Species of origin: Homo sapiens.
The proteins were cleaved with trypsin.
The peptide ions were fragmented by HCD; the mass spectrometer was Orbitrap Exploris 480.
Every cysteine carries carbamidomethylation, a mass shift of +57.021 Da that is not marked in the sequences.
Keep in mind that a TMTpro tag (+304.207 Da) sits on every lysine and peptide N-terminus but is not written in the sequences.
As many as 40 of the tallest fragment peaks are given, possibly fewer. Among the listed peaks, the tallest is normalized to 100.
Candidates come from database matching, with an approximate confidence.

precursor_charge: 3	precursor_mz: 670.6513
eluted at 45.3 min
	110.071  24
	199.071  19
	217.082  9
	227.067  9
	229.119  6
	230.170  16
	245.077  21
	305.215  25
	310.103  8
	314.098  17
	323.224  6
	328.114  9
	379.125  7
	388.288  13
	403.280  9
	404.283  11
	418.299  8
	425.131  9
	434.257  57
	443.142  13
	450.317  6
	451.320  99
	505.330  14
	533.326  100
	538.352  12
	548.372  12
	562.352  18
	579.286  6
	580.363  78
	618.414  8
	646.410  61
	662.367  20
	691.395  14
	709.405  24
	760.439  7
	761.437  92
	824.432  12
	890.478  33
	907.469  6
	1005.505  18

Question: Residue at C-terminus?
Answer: K = lysine.

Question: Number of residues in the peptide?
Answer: A total of 11 residues.

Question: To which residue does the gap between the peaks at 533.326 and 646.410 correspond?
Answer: The distance between the peaks is 113.084, which fits the residue mass of leucine or isoleucine (L/I), 113.084.

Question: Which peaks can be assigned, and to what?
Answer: 533.326 (b2+), 451.320 (y1+), 761.437 (b4+), 580.363 (y2+), 646.410 (b3+), 434.257 (b1+), 890.478 (b5+), 305.215 (whole tag), 709.405 (y3+), 245.077 (DE internal), 1005.505 (b6+), 562.352 (y2-H2O+), 505.330 (a2+), 691.395 (y3-H2O+), 824.432 (y4+), 217.082 (DE-CO internal), 227.067 (DE-H2O internal), 618.414 (a3+), 229.119 (LD internal), 907.469 (y5-H3PO4+)

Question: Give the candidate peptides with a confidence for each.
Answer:
* EVLDEDT(ph)DEEK | 99%

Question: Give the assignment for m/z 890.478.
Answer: The identity of the m/z 890.478 peak is b5+: the first 5 residues (EVLDE), charge 1+.

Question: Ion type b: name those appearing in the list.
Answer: b1, b2, b3, b4, b5 and b6.

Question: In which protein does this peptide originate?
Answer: Rab GTPase-activating protein 1 (RABGAP1, Q9Y3P9), residues 990 to 1000.